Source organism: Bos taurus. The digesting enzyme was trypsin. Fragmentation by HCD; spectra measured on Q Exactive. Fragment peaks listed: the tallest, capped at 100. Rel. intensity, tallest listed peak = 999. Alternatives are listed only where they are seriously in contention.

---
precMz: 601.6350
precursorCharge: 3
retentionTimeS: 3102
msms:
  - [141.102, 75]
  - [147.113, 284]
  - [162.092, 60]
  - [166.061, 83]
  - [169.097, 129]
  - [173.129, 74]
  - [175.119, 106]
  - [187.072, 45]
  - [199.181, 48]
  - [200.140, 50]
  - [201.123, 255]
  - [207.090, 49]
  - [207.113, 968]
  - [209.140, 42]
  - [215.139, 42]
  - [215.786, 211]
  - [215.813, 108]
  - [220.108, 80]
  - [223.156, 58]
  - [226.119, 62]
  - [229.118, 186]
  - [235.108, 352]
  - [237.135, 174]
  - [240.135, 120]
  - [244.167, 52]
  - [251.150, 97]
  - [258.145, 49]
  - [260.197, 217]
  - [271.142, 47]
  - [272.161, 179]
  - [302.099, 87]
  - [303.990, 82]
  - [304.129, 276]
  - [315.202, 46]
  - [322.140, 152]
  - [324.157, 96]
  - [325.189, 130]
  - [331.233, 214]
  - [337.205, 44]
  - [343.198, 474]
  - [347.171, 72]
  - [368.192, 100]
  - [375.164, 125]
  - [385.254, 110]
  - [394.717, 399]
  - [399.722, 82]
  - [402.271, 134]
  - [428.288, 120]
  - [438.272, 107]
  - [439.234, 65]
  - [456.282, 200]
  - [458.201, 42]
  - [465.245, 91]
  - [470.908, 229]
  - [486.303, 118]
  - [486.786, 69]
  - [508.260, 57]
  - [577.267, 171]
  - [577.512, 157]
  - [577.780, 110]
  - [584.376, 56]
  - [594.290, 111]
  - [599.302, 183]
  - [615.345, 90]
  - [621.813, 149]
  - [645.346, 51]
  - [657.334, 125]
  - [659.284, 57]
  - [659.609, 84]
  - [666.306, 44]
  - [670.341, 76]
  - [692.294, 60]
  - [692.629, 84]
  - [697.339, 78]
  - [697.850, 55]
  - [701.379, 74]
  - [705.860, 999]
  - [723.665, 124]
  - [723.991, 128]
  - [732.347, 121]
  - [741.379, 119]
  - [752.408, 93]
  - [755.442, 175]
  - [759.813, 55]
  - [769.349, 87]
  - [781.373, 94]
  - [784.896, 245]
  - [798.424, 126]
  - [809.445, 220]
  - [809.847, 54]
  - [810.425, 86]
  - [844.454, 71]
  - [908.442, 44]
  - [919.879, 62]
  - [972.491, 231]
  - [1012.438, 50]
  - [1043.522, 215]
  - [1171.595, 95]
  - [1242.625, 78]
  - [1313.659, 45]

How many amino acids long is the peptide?
Peptide length = 17 residues.

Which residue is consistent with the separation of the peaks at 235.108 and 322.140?
Subtraction gives 87.032, which matches the residue mass of serine (S) (87.032).

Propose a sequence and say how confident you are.
SFSAPAAQAYGHETPLR
Match confidence: secure

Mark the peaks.
y1 = 175.119, y3 = 385.254, y4 = 486.303, y5 = 615.345, y6 = 752.408, y8 = 972.491, y9 = 1043.522, y10 = 1171.595, y11 = 1242.625, y11^2+ = 621.813, y12 = 1313.659, y12^2+ = 657.334, y13^2+ = 705.860, y14^2+ = 741.379, y15^2+ = 784.896, b2 = 235.108, b3 = 322.140, y6-17^2+ = 368.192, y10-17^2+ = 577.780, y13-17^2+ = 697.339, b3-18 = 304.129, b4-18 = 375.164, a2 = 207.113, int APA = 240.135, int AAQ = 271.142, int PAAQA = 439.234

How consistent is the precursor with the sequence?
+4.7 ppm, based on a calculated m/z of 601.6322.

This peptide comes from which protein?
Tensin 1 (TNS1, A0A1P8NW33), residues 1028 to 1044.